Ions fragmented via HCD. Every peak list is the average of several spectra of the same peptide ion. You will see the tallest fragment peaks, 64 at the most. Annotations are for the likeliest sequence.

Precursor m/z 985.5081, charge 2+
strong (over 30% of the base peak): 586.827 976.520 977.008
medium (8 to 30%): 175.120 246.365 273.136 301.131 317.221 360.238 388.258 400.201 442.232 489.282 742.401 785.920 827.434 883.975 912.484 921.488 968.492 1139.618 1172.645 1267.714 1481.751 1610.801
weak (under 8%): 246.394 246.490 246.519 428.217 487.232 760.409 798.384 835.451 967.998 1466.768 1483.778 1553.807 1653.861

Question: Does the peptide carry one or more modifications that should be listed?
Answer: Modifications to report: none.

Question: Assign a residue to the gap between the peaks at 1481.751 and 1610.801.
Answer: The difference is 129.050, which corresponds to glutamate (E), residue mass 129.043.

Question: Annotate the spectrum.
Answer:
y1+ +R	175.120
y3+ +KG	360.238
y4+ +E	489.282
y6+ +RD	760.409
y10+	1172.645
y10++	586.827
y13++ +PVD	742.401
y14++ +S	785.920
y15++ +V	835.451
b2+ +NW	301.131
b3+ +V	400.201
b4+ +S	487.232
b7+ +PVD	798.384
b13+	1481.751
b14+ +E	1610.801
y13-NH3+	1466.768
y14-NH3+	1553.807
a2+	273.136
p-NH3++	977.008

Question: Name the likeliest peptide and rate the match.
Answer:
- NWVSPVDAIVERDEKGR: high, 99%

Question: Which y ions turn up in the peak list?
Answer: y1, y3, y4, y6, y10, y13, y14 and y15.

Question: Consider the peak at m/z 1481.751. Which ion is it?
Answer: Peak m/z 1481.751 -> b13+: the first 13 residues (NWVSPVDAIVERD), charge 1+.

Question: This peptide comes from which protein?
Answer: Leucine--tRNA ligase (leuS, P07813), residues 584 to 600.